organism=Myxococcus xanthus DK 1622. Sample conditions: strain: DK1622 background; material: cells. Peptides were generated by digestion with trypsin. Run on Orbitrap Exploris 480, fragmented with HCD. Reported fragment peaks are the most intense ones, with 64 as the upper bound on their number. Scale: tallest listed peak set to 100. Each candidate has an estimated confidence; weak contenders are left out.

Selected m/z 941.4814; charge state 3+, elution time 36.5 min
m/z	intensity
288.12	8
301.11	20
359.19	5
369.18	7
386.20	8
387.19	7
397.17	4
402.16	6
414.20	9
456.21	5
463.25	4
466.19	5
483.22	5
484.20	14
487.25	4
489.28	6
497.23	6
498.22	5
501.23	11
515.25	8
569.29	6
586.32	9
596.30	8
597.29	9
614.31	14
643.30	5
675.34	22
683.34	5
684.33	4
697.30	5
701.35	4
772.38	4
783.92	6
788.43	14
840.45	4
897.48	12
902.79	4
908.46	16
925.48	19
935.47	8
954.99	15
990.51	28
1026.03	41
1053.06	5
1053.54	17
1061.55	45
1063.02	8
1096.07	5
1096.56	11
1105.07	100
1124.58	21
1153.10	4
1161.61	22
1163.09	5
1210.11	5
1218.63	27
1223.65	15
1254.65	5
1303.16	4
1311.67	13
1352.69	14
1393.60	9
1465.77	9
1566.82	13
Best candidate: VTN[Deamidated]ANLSAAADNLTLEVAQHLGENTVR
Estimated confidence: likely
Not ruled out: VTNAN[Deamidated]LSAAADNLTLEVAQHLGENTVR [long shot]
Same sequence; the site is what is uncertain.
What each peak is (top candidate): {"288.12": "internal TN[Deamidated]A", "301.11": "internal N[Deamidated]AN", "359.19": "a4", "369.18": "b4-H2O", "386.20": "y7-NH3++", "387.19": "b4", "402.16": "internal TN[Deamidated]AN", "414.20": "internal N[Deamidated]ANL", "463.25": "y8++", "483.22": "b5-H2O", "484.20": "b5-NH3", "489.28": "y4", "501.23": "b5", "586.32": "a6", "596.30": "b6-H2O", "597.29": "b6-NH3", "614.31": "b6", "675.34": "y6", "683.34": "b7-H2O", "701.35": "b7", "772.38": "b8", "783.92": "y14++", "788.43": "y7", "840.45": "y15++", "897.48": "y16++", "908.46": "y8-NH3", "925.48": "y8", "935.47": "p-H2O+++", "954.99": "y17++", "990.51": "y18++", "1026.03": "y19++", "1053.54": "y9", "1061.55": "y20++", "1096.56": "y21-NH3++", "1105.07": "y21++", "1124.58": "y10", "1153.10": "y22-NH3++", "1161.61": "y22++", "1210.11": "y23-NH3++", "1218.63": "y23++", "1223.65": "y11", "1303.16": "y25-NH3++", "1311.67": "y25++", "1352.69": "y12", "1465.77": "y13", "1566.82": "y14"}